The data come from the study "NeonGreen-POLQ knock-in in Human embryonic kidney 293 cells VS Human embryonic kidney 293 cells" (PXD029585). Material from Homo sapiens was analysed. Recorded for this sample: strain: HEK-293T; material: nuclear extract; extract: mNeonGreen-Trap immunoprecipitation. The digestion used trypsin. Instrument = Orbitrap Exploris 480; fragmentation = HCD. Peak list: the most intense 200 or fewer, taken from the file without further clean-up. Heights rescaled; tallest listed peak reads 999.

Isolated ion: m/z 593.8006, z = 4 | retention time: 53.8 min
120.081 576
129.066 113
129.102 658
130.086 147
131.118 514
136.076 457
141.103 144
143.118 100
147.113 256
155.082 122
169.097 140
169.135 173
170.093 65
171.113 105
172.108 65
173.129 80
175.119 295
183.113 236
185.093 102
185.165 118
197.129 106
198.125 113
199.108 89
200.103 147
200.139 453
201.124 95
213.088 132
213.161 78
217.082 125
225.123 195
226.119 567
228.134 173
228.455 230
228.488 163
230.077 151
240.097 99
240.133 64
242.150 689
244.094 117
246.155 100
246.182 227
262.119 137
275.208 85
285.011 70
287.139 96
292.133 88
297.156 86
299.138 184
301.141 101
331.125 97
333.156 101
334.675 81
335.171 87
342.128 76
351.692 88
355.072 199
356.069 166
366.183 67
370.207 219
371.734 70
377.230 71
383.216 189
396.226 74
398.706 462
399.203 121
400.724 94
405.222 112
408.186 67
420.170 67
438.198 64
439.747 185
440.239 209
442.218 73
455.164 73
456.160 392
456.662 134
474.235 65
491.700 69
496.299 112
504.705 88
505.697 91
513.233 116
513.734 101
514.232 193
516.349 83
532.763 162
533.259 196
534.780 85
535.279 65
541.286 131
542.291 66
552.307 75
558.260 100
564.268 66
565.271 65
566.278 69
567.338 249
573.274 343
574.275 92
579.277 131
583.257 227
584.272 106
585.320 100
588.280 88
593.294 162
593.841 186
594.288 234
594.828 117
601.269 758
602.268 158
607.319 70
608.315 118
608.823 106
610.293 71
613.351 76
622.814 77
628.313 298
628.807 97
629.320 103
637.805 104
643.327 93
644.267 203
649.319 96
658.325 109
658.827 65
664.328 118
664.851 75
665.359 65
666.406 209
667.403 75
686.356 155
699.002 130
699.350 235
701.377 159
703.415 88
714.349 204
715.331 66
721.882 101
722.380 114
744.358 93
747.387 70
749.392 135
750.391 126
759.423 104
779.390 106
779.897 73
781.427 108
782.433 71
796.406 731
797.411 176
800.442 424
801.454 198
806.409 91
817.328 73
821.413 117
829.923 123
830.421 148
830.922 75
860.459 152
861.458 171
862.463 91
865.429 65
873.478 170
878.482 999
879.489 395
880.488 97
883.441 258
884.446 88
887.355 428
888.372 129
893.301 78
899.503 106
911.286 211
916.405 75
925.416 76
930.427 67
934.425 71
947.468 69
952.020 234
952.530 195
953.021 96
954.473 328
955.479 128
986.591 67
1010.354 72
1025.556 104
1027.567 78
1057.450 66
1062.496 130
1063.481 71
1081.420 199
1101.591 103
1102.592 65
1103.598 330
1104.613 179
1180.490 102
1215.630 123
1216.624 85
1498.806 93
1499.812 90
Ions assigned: 129.102 y1-H2O, 130.086 y1-NH3, 147.113 y1, 275.208 y2, 292.133 b5-H2O++, 301.141 b5++, 399.203 b7-H2O++, 514.232 b4, 516.349 y4, 573.274 a5, 574.275 a5 13C, 579.277 b10++, 583.257 b5-H2O, 601.269 b5, 602.268 b5 13C, 608.315 y10++, 608.823 y10++ 13C, 658.325 y17+++, 664.851 y11++, 686.356 a6, 714.349 b6, 721.882 y12++, 722.380 y12++ 13C, 759.423 y6, 779.390 y13++, 779.897 y13++ 13C, 821.413 y14-NH3++, 829.923 y14++, 830.421 y14++ 13C, 830.922 y14++ 13C2, 873.478 y7, 930.427 b8, 1101.591 y9, 1102.592 y9 13C, 1215.630 y10, 1216.624 y10 13C
Candidate: NRENSLTDNLNDLNNELQKK - 0.99
Modified residues: none
Bonds covered: 14 of 19
Organism: Homo sapiens
Neutral mass: 2371.173 Da